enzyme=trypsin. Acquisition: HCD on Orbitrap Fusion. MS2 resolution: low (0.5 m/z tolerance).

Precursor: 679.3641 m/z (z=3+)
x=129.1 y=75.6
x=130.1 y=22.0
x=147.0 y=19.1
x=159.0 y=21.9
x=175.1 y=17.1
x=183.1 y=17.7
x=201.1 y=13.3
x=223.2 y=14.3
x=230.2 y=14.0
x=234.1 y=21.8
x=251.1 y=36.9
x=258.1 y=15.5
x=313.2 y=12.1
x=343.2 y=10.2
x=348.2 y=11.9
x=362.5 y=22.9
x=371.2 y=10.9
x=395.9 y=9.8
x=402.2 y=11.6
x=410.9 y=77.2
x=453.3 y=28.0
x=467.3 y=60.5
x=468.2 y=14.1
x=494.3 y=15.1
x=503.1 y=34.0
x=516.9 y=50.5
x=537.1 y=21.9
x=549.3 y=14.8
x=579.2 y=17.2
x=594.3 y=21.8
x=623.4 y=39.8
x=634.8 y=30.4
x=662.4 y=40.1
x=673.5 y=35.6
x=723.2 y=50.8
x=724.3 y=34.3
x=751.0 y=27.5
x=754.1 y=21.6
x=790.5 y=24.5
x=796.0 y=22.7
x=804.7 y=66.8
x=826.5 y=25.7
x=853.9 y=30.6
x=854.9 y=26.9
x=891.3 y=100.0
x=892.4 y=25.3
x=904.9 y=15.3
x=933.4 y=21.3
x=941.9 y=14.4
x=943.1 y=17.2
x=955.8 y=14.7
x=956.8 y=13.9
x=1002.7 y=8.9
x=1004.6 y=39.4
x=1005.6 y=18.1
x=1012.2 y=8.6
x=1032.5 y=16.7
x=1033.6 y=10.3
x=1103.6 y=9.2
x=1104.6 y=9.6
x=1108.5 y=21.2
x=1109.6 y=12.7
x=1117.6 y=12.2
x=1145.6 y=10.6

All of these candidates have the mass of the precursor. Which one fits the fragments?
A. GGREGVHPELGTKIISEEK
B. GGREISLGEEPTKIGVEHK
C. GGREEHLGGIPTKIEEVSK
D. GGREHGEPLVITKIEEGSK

Chosen: D (GGREHGEPLVITKIEEGSK). Matched b and y ions stand at 10 for A, 3 for B, 8 for C and 22 for D.

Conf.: 0.99
What each peak is: 147.0 [y(1) +K], 234.1 [y(2) +S], 549.3 [y(5) +EEG], 662.4 [y(6) +I], 790.5 [y(7) +K], 395.9 [y(7)^2+], 1004.6 [y(9) +IT], 503.1 [y(9)^2+], 1103.6 [y(10) +V], 594.3 [b(6)], 723.2 [b(7) +E], 362.5 [b(7)^2+], 410.9 [b(8)^2+ +P], 933.4 [b(9) +L], 467.3 [b(9)^2+], 1032.5 [b(10) +V], 516.9 [b(10)^2+], 1145.6 [b(11) +I], 129.1 [y(1)-H2O], 402.2 [y(4)-H2O], 673.5 [prec-H2O^3+], 1005.6 [y(9) M+1], 1033.6 [b(10) M+1]